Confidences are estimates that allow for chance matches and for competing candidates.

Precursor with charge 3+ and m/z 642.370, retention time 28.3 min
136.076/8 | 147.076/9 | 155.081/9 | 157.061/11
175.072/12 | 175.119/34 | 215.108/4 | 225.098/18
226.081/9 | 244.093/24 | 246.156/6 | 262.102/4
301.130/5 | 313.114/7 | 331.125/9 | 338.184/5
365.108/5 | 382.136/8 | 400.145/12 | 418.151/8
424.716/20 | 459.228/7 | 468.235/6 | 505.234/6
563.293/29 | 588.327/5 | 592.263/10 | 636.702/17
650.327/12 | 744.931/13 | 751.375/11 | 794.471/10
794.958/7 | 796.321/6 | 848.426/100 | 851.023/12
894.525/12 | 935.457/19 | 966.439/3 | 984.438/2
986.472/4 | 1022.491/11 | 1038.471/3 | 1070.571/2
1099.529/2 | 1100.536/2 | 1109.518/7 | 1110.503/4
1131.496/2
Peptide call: HSLVGPQQIGGRPAPVRR (high)
Modified residues: none
Bond coverage: 5 of 17
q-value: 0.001
Protein match: SH3KBP1-binding protein 1 (Shkbp1, Q6P7W2)
Stretches of unproven order: G5-R17
Explained peaks: y1 = 175.119 | b2 = 225.098 | parent-NH3^3 = 636.702 | y14^2 = 744.931 | y17^2 = 894.525 | y15^2 = 794.471 | b3 = 338.184

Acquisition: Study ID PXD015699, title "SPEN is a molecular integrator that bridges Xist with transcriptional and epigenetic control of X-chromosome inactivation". Organism of origin: Mus musculus. Recorded for this sample: material: nuclear extract; extract: GFP-trap immunoprecipitate. enzyme=trypsin. Instrument: Q Exactive HF-X; fragmentation: HCD.